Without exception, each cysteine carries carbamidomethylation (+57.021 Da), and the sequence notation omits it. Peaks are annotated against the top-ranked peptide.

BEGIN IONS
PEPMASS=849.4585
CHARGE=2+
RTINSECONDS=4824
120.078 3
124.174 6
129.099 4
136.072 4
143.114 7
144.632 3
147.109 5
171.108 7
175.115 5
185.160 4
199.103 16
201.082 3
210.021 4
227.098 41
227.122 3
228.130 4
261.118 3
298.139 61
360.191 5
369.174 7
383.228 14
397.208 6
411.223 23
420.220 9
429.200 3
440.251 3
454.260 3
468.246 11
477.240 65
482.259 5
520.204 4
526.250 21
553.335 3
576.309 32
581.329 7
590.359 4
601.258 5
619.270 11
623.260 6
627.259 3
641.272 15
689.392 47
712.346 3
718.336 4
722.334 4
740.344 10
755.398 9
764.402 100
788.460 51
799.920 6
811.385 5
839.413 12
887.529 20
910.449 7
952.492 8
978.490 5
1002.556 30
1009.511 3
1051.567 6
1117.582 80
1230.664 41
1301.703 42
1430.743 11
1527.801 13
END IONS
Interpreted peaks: 298.139 [internal APE], 369.174 [internal APEA], 397.208 [b4], 411.223 [internal PEAI], 420.220 [y4], 429.200 [internal EAID], 440.251 [a5], 468.246 [b5], 477.240 [y5], 526.250 [internal PEAID], 553.335 [a6], 576.309 [y6], 581.329 [b6], 641.272 [internal PEAIDD], 689.392 [y7], 755.398 [y15-H2O²⁺], 764.402 [y15²⁺], 788.460 [y8], 799.920 [y16²⁺], 811.385 [b8], 887.529 [y9], 910.449 [b9], 1002.556 [y10], 1009.511 [b10], 1117.582 [y11], 1230.664 [y12], 1301.703 [y13], 1430.743 [y14], 1527.801 [y15]
First choice: VAPEAIDDVVLVGGSTR - almost certain
Molecular formula: C73H124N20O26
Error: +1.7 ppm
Explained intensity: 76%
Cleavages seen: 13 of 16
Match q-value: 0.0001

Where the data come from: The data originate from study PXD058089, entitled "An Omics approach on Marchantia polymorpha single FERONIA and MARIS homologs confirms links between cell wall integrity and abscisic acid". organism=Marchantia polymorpha. Conditions of this sample: run type: fraction series; material: thallus with rhizoids; pooled conditions: Tak-1, Tak-2, Mpfer-1, Mpmri-1; extract: strong cation exchange fractionation; fraction: SCX fraction 5. Enzymatic digestion was performed using trypsin. MS instrument: Q Exactive Plus | fragmentation: HCD.